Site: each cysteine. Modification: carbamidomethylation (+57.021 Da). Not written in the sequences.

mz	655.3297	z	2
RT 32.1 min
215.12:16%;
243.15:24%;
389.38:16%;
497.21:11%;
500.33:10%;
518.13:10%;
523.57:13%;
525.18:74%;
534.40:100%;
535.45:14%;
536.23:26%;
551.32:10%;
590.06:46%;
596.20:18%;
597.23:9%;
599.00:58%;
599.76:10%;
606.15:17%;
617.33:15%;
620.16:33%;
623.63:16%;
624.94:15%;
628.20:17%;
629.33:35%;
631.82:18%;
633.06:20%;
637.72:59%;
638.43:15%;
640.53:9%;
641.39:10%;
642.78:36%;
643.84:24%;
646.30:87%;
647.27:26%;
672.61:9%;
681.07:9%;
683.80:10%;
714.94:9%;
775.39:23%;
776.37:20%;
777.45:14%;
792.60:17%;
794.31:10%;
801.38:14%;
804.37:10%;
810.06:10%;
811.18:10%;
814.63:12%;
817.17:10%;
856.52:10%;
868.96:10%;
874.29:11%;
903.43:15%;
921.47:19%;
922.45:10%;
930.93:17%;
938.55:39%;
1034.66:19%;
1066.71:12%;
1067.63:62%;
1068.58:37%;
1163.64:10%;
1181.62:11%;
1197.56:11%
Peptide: IEEYEKELEK
Chance of being right: 99%
Also possible: none
PTMs: none
Formula: C58H92N12O22
Monoisotopic mass: 1308.6449 Da
Mass error: -0.1 ppm
Explained intensity: 34%
Bond coverage: 7 of 9
Measured neutral mass: 1308.645 Da
Order taken from the database: Y4-K6
Explained peaks: {"389.38": "y3", "938.55": "y7", "1067.63": "y8", "534.40": "y8^2", "599.00": "y9^2", "243.15": "b2", "792.60": "b6", "921.47": "b7", "1034.66": "b8", "1163.64": "b9", "500.33": "y4-18", "903.43": "b7-18", "215.12": "a2", "775.39": "y6 or b6-17", "922.45": "b7+i", "1068.58": "y8+i"}

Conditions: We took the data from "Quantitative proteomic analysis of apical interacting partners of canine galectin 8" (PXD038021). Sample organism: Canis lupus familiaris. The sample: treatment: GST-galectin 8 pull-down; extract: apical biotinylation and two-step affinity purification. The peptides result from digestion with trypsin. Instrument: LTQ Orbitrap Elite; fragmentation: CID. Fragments were measured at unit resolution, so match them within 0.5 m/z.